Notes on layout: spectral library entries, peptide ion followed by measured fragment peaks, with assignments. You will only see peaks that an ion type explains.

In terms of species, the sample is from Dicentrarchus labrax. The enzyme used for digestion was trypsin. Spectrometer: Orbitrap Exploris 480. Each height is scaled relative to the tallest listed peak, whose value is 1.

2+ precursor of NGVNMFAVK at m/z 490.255
120.081 / 0.08 "Imm-F", 129.102 / 0.28 "y1-H2O+", 130.086 / 0.18 "y1-NH3+", 144.077 / 0.33 "a2+", 147.113 / 0.40 "y1+",
155.046 / 0.03 "b2-NH3+", 157.097 / 0.05 "internal GV", 172.072 / 0.93 "b2+", 214.119 / 0.05 "internal VN", 218.097 / 0.07 "internal NM-CO",
219.113 / 0.07 "internal FA", 228.171 / 0.02 "y2-H2O+", 243.146 / 0.02 "a3+", 246.091 / 0.17 "internal NM", 246.181 / 0.23 "y2+",
253.130 / 0.05 "b3-H2O+", 254.114 / 0.14 "b3-NH3+", 271.141 / 0.36 "b3+", 317.219 / 0.26 "y3+", 345.160 / 0.03 "internal VNM",
350.152 / 0.10 "internal MFA", 393.159 / 0.23 "internal NMF", 464.198 / 0.28 "internal NMFA", 464.288 / 0.32 "y4+", 481.251 / 0.04 "precursor-H2O++",
481.746 / 0.02 "precursor-NH3++", 595.326 / 0.22 "y5+", 692.347 / 0.15 "y6-NH3+", 709.371 / 1.00 "y6+", 808.434 / 0.19 "y7+",
865.462 / 0.21 "y8+"
ID confidence: 99%

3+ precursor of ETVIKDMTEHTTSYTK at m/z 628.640
129.102 / 0.53 "y1-H2O+", 130.086 / 0.17 "y1-NH3+", 136.076 / 1.00 "Imm-Y", 147.113 / 0.25 "y1+", 203.103 / 0.10 "a2+",
213.087 / 0.24 "b2-H2O+", 231.098 / 0.12 "b2+", 248.160 / 0.12 "y2+", 312.156 / 0.17 "b3-H2O+", 330.166 / 0.09 "b3+",
419.210 / 0.09 "y7++", 474.728 / 0.07 "y8-H2O++", 483.731 / 0.10 "y8++", 599.306 / 0.09 "y5+", 622.638 / 0.20 "precursor-H2O+++",
657.288 / 0.11 "y11++", 686.380 / 0.07 "b6+", 700.354 / 0.21 "y6+", 712.332 / 0.08 "y12-H2O++", 712.824 / 0.08 "y12-NH3++",
721.337 / 0.24 "y12++", 777.880 / 0.15 "y13++", 837.411 / 0.10 "y7+", 948.444 / 0.07 "y8-H2O+", 966.457 / 0.85 "y8+",
1313.570 / 0.08 "y11+"
ID confidence: 99%

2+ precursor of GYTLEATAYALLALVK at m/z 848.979
129.102 / 0.11 "y1-H2O+", 130.086 / 0.08 "y1-NH3+", 136.076 / 0.26 "Imm-Y", 147.113 / 0.25 "y1+", 187.144 / 0.41 "internal TL-CO",
193.097 / 0.63 "a2+", 197.129 / 0.07 "internal TL-H2O", 215.139 / 0.32 "internal TL", 221.092 / 0.52 "b2+", 243.133 / 0.19 "internal LE",
246.181 / 0.20 "y2+", 298.213 / 0.10 "internal ALL", 304.129 / 0.83 "b3-H2O+", 306.146 / 0.07 "internal AYA", 314.171 / 0.07 "internal LEA",
322.140 / 1.00 "b3+", 344.183 / 0.16 "internal TLE", 359.265 / 0.22 "y3+", 369.249 / 0.10 "internal ALLA", 417.212 / 0.28 "b4-H2O+",
419.230 / 0.08 "internal AYAL", 430.301 / 0.40 "y4+", 536.271 / 0.09 "a5+", 543.387 / 0.25 "y5+", 546.256 / 0.14 "b5-H2O+",
564.267 / 0.07 "b5+", 617.294 / 0.09 "b6-H2O+", 656.474 / 0.29 "y6+", 727.506 / 0.42 "y7+", 890.572 / 0.63 "y8+",
961.609 / 0.51 "y9+", 1062.655 / 0.68 "y10+", 1115.678 / 0.08 "y11-H2O+", 1133.692 / 0.77 "y11+", 1244.715 / 0.14 "y12-H2O+",
1262.734 / 0.68 "y12+"
ID confidence: 99%

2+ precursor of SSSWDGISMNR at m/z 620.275
147.077 / 0.20 "a2+", 157.061 / 0.14 "b2-H2O+", 159.092 / 0.62 "Imm-W", 175.071 / 0.23 "b2+", 175.119 / 0.21 "y1+",
244.092 / 0.25 "b3-H2O+", 420.200 / 0.13 "y3+", 507.234 / 0.70 "y4+", 677.340 / 0.89 "y6+", 792.366 / 1.00 "y7+",
978.436 / 0.31 "y8+", 1065.468 / 0.22 "y9+"
ID confidence: 99%

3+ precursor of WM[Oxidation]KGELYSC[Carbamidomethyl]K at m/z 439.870
129.102 / 1.00 "y1-H2O+", 130.087 / 0.20 "y1-NH3+", 133.043 / 0.18 "Imm-C(cam)", 136.076 / 0.83 "Imm-Y", 147.113 / 0.53 "y1+",
159.091 / 0.53 "Imm-W", 307.143 / 0.34 "y2+", 394.175 / 0.69 "y3+", 434.199 / 0.14 "precursor-NH3+++", 492.745 / 0.08 "y8++",
557.238 / 0.62 "y4+", 566.260 / 0.19 "y9++", 631.252 / 0.08 "b5-NH3+", 648.286 / 0.09 "b5+", 670.328 / 0.16 "y5+",
856.385 / 0.37 "y7+"
ID confidence: 99%

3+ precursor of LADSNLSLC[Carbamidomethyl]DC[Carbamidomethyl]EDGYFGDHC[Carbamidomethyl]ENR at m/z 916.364
120.081 / 0.41 "Imm-F", 133.042 / 0.47 "Imm-C(cam)", 136.076 / 0.61 "Imm-Y", 157.133 / 1.00 "a2+", 175.119 / 0.55 "y1+",
185.128 / 0.63 "b2+", 300.156 / 0.41 "b3+", 484.204 / 0.38 "b5-NH3+", 578.234 / 0.41 "y4+", 715.293 / 0.90 "y5+",
829.801 / 0.35 "y13++", 830.297 / 0.70 "y13++ iso1", 887.333 / 0.92 "y7+", 967.339 / 0.58 "y15++", 1034.410 / 0.59 "y8+",
1067.380 / 0.87 "y17++", 1254.507 / 0.73 "y10+"
ID confidence: 99%